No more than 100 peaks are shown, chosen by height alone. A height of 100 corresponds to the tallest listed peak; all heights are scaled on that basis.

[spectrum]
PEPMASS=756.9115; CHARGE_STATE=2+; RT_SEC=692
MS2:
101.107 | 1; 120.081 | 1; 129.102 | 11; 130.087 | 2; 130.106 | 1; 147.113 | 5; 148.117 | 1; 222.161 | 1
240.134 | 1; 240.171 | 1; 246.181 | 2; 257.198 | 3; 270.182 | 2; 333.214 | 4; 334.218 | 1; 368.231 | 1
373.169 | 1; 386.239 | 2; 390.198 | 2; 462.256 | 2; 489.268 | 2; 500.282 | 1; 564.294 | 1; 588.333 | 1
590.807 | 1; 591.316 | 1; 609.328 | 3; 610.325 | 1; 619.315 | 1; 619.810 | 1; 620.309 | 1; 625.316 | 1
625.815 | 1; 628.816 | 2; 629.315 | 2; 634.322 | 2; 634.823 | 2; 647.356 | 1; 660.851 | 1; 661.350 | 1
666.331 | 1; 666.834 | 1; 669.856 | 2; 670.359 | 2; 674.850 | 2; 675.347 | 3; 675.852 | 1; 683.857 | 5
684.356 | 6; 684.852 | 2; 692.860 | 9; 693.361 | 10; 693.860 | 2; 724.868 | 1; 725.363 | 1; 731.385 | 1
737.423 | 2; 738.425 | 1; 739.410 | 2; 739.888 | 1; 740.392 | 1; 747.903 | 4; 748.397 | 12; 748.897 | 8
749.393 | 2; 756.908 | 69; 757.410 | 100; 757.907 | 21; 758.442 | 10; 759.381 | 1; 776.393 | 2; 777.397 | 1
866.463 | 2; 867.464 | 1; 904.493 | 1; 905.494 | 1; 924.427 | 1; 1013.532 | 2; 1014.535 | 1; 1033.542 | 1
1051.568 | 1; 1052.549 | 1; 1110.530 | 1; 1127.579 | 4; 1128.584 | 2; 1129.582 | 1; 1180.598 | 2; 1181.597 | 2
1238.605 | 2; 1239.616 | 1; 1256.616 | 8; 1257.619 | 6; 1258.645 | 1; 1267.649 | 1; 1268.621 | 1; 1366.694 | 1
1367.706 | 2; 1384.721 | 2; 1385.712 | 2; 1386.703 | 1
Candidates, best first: {"KKENFEKFESVK": "firm, 99%"}
Formula: C69H109N17O21
Monoisotopic mass: 1511.7984 Da
Intensity explained: 90%
Species: Methanococcus maripaludis
Order taken from the database: none
Peak labels:
y1 147.113
y2 246.181
y3 333.214
y4 462.256
y5 609.328
y6 737.423
y7 866.463
y8 1013.532
y9 1127.579
y9++ 564.294
y10 1256.616
y10++ 628.816
y11 1384.721
y11++ 692.860
b2 257.198
b3 386.239
b4 500.282
b5 647.356
b6 776.393
b7 904.493
b8 1051.568
b9 1180.598
b9++ 590.807
b10 1267.649
b10++ 634.322
b11 1366.694
b11++ 683.857
y1-H2O 129.102
y1-NH3 130.087
y5-H2O 591.316
y9-NH3 1110.530
y10-H2O 1238.605
y10-H2O++ 619.810
y10-NH3++ 620.309
y11-NH3 1367.706
y11-NH3++ 684.356
b2-NH3 240.171
b3-H2O 368.231
b6-NH3 759.381
b8-H2O 1033.542
b10-H2O++ 625.316
b10-NH3++ 625.815
b11-H2O++ 674.850
b11-NH3++ 675.347
a1 101.107
parent-H2O++ 747.903
parent-NH3++ 748.397
parent++ 756.908
imm. F 120.081
y1-H2O isotope 130.106
y1 isotope 148.117
y3 isotope 334.218
y10++ isotope 629.315
b10++ isotope 634.823
b11-NH3++ isotope 675.852
y11-NH3++ isotope 684.852
y11++ isotope 693.361
y11++ 2nd isotope 693.860
y6 isotope 738.425
parent-NH3++ isotope 748.897
parent-NH3++ 2nd isotope 749.393
parent++ isotope 757.410
parent++ 2nd isotope 757.907
b6 isotope 777.397
y7 isotope 867.464
b7 isotope 905.494
y8 isotope 1014.535
y9 isotope 1128.584
y9 2nd isotope 1129.582
b9 isotope 1181.597
y10-H2O isotope 1239.616
y10 isotope 1257.619

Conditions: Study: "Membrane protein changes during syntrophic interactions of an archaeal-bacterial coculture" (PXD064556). The study's record names Nitratidesulfovibrio vulgaris str. Hildenborough and Methanococcus maripaludis S2. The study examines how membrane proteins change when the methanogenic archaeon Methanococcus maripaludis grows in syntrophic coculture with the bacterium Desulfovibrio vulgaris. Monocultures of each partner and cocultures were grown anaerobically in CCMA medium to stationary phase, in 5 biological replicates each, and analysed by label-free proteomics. Conditions of this sample: treatment: monoculture; material: whole cells; medium: CCMA medium, anaerobic, 37 °C; time: stationary phase. Digested with trypsin. For these measurements the instrument was Orbitrap Exploris 480 and fragmentation was done by HCD.